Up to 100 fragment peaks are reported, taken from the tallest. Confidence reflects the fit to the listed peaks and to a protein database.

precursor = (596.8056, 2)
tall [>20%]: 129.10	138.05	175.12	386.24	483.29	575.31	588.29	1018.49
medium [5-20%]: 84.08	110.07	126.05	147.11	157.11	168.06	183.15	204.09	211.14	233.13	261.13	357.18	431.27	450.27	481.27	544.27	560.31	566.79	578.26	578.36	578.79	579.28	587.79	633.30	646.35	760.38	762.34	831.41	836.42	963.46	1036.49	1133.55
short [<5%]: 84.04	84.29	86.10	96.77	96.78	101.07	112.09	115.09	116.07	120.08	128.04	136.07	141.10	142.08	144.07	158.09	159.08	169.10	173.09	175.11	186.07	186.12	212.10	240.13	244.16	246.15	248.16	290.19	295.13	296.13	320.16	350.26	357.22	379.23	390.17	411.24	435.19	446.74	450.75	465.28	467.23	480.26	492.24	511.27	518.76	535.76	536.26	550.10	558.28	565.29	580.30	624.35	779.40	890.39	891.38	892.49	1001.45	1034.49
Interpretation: RAEFEEQKR
Conf.: 98%
Monoisotopic mass: 1191.5996 Da
Error: -2.5 ppm
Explained intensity: 38%
Precursor neutral mass: 1191.597 Da
Order not shown by the fragments: A2-E3, F4-E5
Peak annotations: 84.04: Imm-E-H2O; 84.08: Imm-K-NH3; 101.07: Imm-Q; 112.09: Imm-R-NH3; 120.08: Imm-F; 157.11: y1-H2O; 158.09: y1-NH3; 175.12: y1; 357.18: b3; 431.27: y3; 518.76: y8^2; 560.31: y4; 587.79: precursor-H2O^2; 588.29: precursor-NH3^2; 633.30: b5; 762.34: b6; 836.42: y6; 890.39: b7; 1001.45: b8-NH3; 1018.49: b8; 1036.49: y8

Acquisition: Digested with trypsin. MS/MS on Q Exactive, fragmentation by HCD.